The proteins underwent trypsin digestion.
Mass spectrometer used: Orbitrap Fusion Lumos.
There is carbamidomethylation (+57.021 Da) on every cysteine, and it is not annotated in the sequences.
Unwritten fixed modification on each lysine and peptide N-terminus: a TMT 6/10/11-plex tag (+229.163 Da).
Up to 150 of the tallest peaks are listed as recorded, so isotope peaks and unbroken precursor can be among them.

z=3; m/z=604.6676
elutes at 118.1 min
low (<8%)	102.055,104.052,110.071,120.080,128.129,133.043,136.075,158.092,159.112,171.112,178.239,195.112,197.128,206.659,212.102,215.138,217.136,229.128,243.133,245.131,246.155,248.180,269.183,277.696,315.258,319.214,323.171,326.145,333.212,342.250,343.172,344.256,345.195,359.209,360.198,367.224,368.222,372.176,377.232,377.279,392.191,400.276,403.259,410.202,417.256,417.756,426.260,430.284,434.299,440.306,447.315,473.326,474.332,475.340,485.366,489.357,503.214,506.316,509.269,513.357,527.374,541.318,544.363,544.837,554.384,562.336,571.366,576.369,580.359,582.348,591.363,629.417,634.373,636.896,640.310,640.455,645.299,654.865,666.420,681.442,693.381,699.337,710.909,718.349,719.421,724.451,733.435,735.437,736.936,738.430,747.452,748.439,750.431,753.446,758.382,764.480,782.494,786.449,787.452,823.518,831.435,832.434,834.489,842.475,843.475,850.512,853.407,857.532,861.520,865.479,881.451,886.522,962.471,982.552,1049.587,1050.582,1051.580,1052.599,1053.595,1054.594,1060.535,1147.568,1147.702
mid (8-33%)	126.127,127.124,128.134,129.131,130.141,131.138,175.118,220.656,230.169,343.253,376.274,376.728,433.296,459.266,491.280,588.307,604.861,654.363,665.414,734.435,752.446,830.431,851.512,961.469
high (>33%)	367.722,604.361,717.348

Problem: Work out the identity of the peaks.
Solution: y1 +R at 175.118, y2 +A at 246.155, y3 +N at 360.198, y4 +V at 459.266, y5 +E at 588.307, y6 +E at 717.348, y7 +I at 830.431, y8 +M at 961.469, y9 +V at 1060.535, y10 +S at 1147.568, b1 +L at 343.253, b2 +P at 440.306, b4 +PQ at 665.414, b5 +S at 752.446, b6 +V at 851.512, b7 +M at 982.552, y1-NH3 at 158.092, y2-NH3 at 229.128, y3-NH3 at 343.172, y6-H2O at 699.337, b5-H2O at 734.435, b6-NH3 at 834.489, a1 at 315.258, a5 at 724.451, a6 at 823.518, int PP at 195.112, int IE-CO at 215.138, int MI-CO at 217.136, int IE at 243.133, int MI at 245.131, int PPQ at 323.171, int IEE at 372.176, int PPQS at 410.202, int MIEE at 503.214, int PPQSV at 509.269, int PPQSVM at 640.310, E immonium at 102.055, M immonium at 104.052, cleaved tag at 230.169, reporter at 126.127, reporter at 127.124, reporter at 128.129, reporter at 128.134, reporter at 129.131, reporter at 130.141, reporter at 131.138, b1+i at 344.256, b4+i at 666.420, y6+i at 718.349, b5-H2O+i at 735.437, b5+i at 753.446, y7+i at 831.435, y7+2i at 832.434, y8+i at 962.471

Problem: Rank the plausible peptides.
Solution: LPPQSVMIEEVNAR - confident, 99%

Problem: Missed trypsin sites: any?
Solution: Zero missed sites.